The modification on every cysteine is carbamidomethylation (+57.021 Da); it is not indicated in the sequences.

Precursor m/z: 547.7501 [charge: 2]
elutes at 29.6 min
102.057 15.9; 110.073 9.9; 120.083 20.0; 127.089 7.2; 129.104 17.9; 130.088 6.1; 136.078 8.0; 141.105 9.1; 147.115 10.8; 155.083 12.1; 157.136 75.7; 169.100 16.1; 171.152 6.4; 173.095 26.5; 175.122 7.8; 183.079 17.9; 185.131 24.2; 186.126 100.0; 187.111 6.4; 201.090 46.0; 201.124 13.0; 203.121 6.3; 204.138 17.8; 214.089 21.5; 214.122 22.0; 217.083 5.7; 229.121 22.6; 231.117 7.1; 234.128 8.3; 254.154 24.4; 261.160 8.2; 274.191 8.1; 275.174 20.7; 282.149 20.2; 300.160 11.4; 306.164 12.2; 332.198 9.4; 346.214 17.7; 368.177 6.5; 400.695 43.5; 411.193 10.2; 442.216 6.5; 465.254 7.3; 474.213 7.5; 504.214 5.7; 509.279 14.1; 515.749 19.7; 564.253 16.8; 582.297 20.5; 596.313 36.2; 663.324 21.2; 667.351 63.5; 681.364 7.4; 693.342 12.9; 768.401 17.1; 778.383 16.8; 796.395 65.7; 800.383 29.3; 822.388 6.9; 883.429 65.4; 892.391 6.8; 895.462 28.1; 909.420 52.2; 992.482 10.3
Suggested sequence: FM[Oxidation]HVEEMR (high, 90%)
Chemical formula: C46H71N13O14S2
Calculated monoisotopic mass: 1093.4685 Da
Share of listed intensity explained: 17%
Bond coverage: 6 of 7
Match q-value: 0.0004
Assignments: 102.057: imm. E; 110.073: imm. H; 120.083: imm. F; 175.122: y1; 231.117: b2-CH4SO; 306.164: y2; 368.177: b3-CH4SO; 400.695: y6++; 442.216: y7-CH4SO++; 474.213: y7++; 515.749: p-CH4SO++; 564.253: y4; 663.324: y5; 800.383: y6
Looks chimeric with: EAVEASYAAGK/2 at m/z 548.28, with 147.115: y1; 201.090: b2; 204.138: y2; 275.174: y3; 300.160: b3; 346.214: y4; 509.279: y5; 596.313: y6; 667.351: y7; 796.395: y8; 895.462: y9

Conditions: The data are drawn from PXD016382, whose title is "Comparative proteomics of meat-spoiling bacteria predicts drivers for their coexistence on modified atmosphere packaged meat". Proteolytic enzyme: trypsin. MS/MS on Q Exactive HF-X, fragmentation by HCD.